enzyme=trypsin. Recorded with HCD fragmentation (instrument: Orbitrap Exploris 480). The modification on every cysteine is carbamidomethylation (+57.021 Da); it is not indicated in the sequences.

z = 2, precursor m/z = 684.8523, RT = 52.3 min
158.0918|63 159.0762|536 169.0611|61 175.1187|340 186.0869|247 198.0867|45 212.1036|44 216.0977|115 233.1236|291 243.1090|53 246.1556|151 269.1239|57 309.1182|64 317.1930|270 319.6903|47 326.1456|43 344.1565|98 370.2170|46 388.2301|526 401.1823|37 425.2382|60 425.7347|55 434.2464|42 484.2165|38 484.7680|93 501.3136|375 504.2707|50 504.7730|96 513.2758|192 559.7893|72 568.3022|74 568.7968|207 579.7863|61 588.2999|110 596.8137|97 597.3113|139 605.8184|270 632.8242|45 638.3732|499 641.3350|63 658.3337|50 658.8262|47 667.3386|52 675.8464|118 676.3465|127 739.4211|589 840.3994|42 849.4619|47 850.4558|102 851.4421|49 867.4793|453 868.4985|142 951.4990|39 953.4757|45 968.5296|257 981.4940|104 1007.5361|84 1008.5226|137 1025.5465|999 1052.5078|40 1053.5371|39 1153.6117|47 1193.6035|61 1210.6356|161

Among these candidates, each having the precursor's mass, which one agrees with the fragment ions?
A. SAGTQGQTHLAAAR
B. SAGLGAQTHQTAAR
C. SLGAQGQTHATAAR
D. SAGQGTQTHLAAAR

Candidate D. Matches (b and y ions) = 18 for A, 10 for B, 5 for C and 23 for D.

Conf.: 0.99
Peak annotations:
- 158.0918: y1-NH3
- 159.0762: b2
- 175.1187: y1
- 186.0869: internal GQ
- 198.0867: b3-H2O
- 216.0977: b3
- 243.1090: internal GQG
- 246.1556: y2
- 317.1930: y3
- 326.1456: b4-H2O
- 344.1565: b4
- 370.2170: y7(2+)
- 388.2301: y4
- 401.1823: b5
- 425.2382: y8-H2O(2+)
- 425.7347: y8-NH3(2+)
- 434.2464: y8(2+)
- 484.2165: b6-H2O
- 484.7680: y9(2+)
- 501.3136: y5
- 504.2707: y10-H2O(2+)
- 513.2758: y10(2+)
- 568.3022: y11-H2O(2+)
- 568.7968: y11-NH3(2+)
- 596.8137: y12-H2O(2+)
- 597.3113: y12-NH3(2+)
- 605.8184: y12(2+)
- 632.8242: y13-NH3(2+)
- 638.3732: y6
- 641.3350: y13(2+)
- 675.8464: p-H2O(2+)
- 676.3465: p-NH3(2+)
- 739.4211: y7
- 849.4619: y8-H2O
- 850.4558: y8-NH3
- 867.4793: y8
- 951.4990: y9-NH3
- 968.5296: y9
- 1007.5361: y10-H2O
- 1008.5226: y10-NH3
- 1025.5465: y10
- 1052.5078: b11
- 1153.6117: y11
- 1193.6035: y12-NH3
- 1210.6356: y12